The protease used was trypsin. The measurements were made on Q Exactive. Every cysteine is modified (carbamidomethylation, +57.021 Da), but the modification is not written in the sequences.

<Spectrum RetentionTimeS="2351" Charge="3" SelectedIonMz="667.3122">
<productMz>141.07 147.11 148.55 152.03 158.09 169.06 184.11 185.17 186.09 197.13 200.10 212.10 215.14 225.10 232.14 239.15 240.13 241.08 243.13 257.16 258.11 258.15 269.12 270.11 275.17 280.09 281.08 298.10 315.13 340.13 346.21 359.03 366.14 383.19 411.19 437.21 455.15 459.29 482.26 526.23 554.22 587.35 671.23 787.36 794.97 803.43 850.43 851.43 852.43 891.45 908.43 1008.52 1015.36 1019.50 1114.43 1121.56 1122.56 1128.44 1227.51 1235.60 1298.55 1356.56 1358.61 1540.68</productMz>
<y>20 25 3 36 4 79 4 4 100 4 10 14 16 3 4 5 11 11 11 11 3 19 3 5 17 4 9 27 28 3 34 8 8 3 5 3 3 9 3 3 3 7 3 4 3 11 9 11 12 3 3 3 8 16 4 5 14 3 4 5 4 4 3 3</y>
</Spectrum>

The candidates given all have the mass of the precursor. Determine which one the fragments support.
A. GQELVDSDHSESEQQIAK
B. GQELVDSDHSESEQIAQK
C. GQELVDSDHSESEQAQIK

The answer is B. In terms of matched b and y ions, the counts are 8 for A, 10 for B and 8 for C.

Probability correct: 99%
Marked peaks:
* 186.09 = b2
* 169.06 = b2-NH3
* 346.21 = y3
* 315.13 = b3
* 298.10 = b3-NH3
* 147.11 = y1
* 258.15 = y2-NH3
* 275.17 = y2
* 215.14 = int(EL-CO)
* 1019.50 = y9
* 257.16 = y2-H2O
* 243.13 = int(EL)
* 803.43 = y7
* 200.10 = int(AQ)
* 459.29 = y4
* 587.35 = y5
* 411.19 = b4-NH3
* 158.09 = a2
* 455.15 = int(DSDH)
* 225.10 = int(HS)
* 258.11 = int(QE)
* 340.13 = int(SDH)
* 1358.61 = y12